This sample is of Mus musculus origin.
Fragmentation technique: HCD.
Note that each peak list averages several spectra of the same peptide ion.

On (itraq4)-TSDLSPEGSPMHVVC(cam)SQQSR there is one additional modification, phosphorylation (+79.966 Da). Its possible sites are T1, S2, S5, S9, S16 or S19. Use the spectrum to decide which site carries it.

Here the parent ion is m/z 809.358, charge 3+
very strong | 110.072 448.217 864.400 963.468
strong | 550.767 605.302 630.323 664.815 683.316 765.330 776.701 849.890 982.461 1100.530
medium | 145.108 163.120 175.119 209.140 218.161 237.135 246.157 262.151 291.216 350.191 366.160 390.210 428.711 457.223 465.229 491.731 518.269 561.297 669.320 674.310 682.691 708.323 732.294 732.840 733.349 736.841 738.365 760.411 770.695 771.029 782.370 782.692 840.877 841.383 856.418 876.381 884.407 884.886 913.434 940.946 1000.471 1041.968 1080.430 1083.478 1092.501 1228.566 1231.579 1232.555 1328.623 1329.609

Site assignment: S5 ((itraq4)-TSDLS(ph)PEGSPMHVVC(cam)SQQSR). b(3) at 448.217 and b(4) at 561.297 can be explained by S5 but not by S2. The assignment to S5 agrees with b(1) at 246.157, b(3) at 448.217 and b(4) at 561.297, while the assignment to T1 does not. The ions y(12) 2+ at 708.323, y(13) 2+ at 736.841 and y(15) 2+ at 849.890 fit S5 and not S9.

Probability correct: 0.99
Marked peaks: 864.400 [y(7)], 110.072 [imm(H)], 963.468 [y(8)], 448.217 [b(3)], 630.323 [b(5)-H3PO4], 765.330 [y(6)], 776.701 [parent-H3PO4 3+], 550.767 [y(9) 2+], 683.316 [b(12)-H3PO4 2+], 1100.530 [y(9)], 849.890 [y(15) 2+], 664.815 [y(11) 2+], 605.302 [y(5)], 1328.623 [y(11)], 175.119 [y(1)], 1000.471 [b(9)-H3PO4], 1228.566 [b(11)-H3PO4], 246.157 [b(1)], 145.108 [intact tag], 237.135 [HV internal], 1329.609 [y(11) isotope], 736.841 [y(13) 2+], 209.140 [HV-CO internal], 218.161 [a(1)], 856.418 [b(7)-H3PO4], 940.946 [y(17)-H3PO4 2+], 561.297 [b(4)], 518.269 [y(4)], 366.160 [PMH internal], 1231.579 [y(10)], 708.323 [y(12) 2+], 262.151 [y(2)], 1080.430 [b(9)-H2O], 913.434 [b(8)-H3PO4], 841.383 [y(15)-NH3 2+], 390.210 [y(3)], 1041.968 [y(19)-H3PO4 2+], 884.407 [y(16)-H3PO4 2+], 840.877 [y(15)-H2O 2+], 465.229 [PMHV internal]